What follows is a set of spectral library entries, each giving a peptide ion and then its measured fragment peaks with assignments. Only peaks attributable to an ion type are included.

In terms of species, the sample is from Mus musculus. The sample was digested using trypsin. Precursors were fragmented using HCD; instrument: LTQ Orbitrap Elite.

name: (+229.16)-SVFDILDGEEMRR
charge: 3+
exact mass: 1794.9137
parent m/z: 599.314
• 102.055 → 545 imm. E;
• 112.087 → 1124 imm. R-NH3;
• 120.081 → 3462 imm. F;
• 158.092 → 338 y1-NH3;
• 159.077 → 968 internal-GE-CO;
• 175.119 → 3381 y1;
• 187.072 → 487 internal-GE;
• 201.124 → 428 internal-DI-CO;
• 229.119 → 313 internal-DI;
• 230.170 → 3035 intact tag;
• 231.634 → 779 y3(2+);
• 263.103 → 629 internal-FD;
• 289.207 → 385 a1;
• 296.156 → 387 y4(2+);
• 302.100 → 341 internal-DGE;
• 314.193 → 414 y2-NH3;
• 316.114 → 395 internal-GEE;
• 317.203 → 1573 b1;
• 362.173 → 369 internal-VFD;
• 388.276 → 967 a2;
• 389.188 → 3445 y6(2+);
• 416.271 → 3408 b2;
• 431.143 → 296 internal-DGEE;
• 445.235 → 732 y3-NH3;
• 446.701 → 273 y7(2+);
• 462.261 → 373 y3;
• 503.239 → 305 y8(2+);
• 535.343 → 265 a3;
• 559.785 → 536 y9(2+);
• 563.340 → 1525 b3;
• 574.278 → 794 y4-NH3;
• 678.367 → 10000 b4;
• 760.342 → 1364 y6-NH3;
• 763.459 → 327 a5;
• 777.367 → 1024 y6;
• 791.453 → 909 b5;
• 875.370 → 1554 y7-NH3;
• 892.399 → 653 y7;
• 988.456 → 718 y8-NH3;
• 1005.485 → 344 y8
Match probability: 99%

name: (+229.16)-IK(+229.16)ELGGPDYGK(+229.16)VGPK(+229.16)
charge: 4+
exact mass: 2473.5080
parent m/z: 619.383
• 102.055 → 493 imm. E;
• 136.076 → 915 imm. Y;
• 230.171 → 10000 intact tag;
• 315.260 → 691 a1;
• 343.255 → 915 b1;
• 350.761 → 382 b2(2+);
• 376.276 → 1993 y1;
• 415.282 → 1499 b3(2+);
• 473.332 → 1721 y2;
• 500.337 → 610 b5(2+);
• 522.350 → 432 y6(2+);
• 528.847 → 700 b6(2+);
• 529.349 → 725 b6(2+) M+1;
• 530.351 → 4096 y3;
• 603.889 → 1203 y7(2+);
• 629.420 → 1735 y4;
• 634.887 → 2822 b8(2+);
• 709.926 → 379 y9(2+);
• 738.432 → 498 y10(2+);
• 766.948 → 743 y11(2+)
Match probability: 99%

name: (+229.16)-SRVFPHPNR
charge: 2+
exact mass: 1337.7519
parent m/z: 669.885
• 110.071 → 1403 imm. H;
• 112.087 → 1812 imm. R-NH3;
• 120.081 → 1088 imm. F;
• 158.093 → 1308 y1-NH3;
• 175.119 → 7661 y1;
• 184.108 → 766 internal-PN-CO;
• 207.124 → 1905 internal-PH-CO;
• 212.103 → 2790 internal-PN;
• 230.171 → 3259 intact tag;
• 235.119 → 2257 internal-PH;
• 272.136 → 3903 y2-NH3;
• 317.203 → 844 b1;
• 360.224 → 646 b4(2+);
• 369.188 → 7173 y3-NH3;
• 386.215 → 4692 y3;
• 408.751 → 1275 b5(2+);
• 456.277 → 1816 b2-NH3;
• 473.304 → 2267 b2;
• 477.280 → 2513 b6(2+);
• 544.377 → 1159 a3;
• 555.347 → 3157 b3-NH3;
• 582.823 → 1192 b8(2+);
• 603.301 → 1058 y5-NH3;
• 620.327 → 2564 y5;
• 660.878 → 1208 prec-H2O(2+);
• 661.371 → 10000 prec-NH3(2+);
• 691.447 → 1360 a4;
• 702.415 → 5418 b4-NH3;
• 719.443 → 1292 b4;
• 767.397 → 1322 y6;
• 799.465 → 764 b5-NH3;
• 816.496 → 883 b5;
• 866.465 → 1638 y7;
• 925.558 → 4847 a6;
• 936.527 → 1702 b6-NH3;
• 953.553 → 2776 b6
Match probability: 99%